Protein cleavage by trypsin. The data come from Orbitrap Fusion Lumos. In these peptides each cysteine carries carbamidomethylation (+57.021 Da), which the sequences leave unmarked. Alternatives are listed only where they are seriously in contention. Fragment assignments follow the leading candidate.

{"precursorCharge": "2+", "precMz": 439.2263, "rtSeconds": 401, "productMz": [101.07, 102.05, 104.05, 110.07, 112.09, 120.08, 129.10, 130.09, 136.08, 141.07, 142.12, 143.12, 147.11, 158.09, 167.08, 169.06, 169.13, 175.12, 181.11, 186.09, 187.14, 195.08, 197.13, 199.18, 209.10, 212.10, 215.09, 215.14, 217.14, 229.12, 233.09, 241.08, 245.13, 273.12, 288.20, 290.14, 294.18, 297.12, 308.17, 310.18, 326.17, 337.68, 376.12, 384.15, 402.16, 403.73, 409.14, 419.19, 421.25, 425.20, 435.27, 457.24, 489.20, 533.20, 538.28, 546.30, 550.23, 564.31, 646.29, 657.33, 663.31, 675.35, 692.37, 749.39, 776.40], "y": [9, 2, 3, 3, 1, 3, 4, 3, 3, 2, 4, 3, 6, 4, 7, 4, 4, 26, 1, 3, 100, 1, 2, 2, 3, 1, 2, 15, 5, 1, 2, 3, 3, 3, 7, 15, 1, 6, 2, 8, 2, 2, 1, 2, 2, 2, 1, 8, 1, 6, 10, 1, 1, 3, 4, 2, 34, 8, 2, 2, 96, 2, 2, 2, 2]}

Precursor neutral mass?
That works out to 876.438 Da: (m/z − 1.00728) × 2.

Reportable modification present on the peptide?
No.

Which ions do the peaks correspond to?
y1 +R 175.12
y2 +D 290.14
y3 +E 419.19
y4 +M 550.23
y5 +I 663.31
y6 +I 776.40
b2 +TI 215.14
y1-NH3 158.09
y2-NH3 273.12
y3-NH3 402.16
y4-NH3 533.20
y5-NH3 646.29
b2-H2O 197.13
a2 187.14
internal IM-CO 217.14
internal IM 245.13
internal MED 376.12
internal IMED 489.20
imm. E 102.05
imm. M 104.05
imm. R-NH3 112.09

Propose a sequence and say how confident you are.
TIIMEDR [firm]

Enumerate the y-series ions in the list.
y1, y2, y3, y4, y5 and y6.

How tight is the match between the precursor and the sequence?
Theory gives m/z 439.2260; the error is then +0.6 ppm.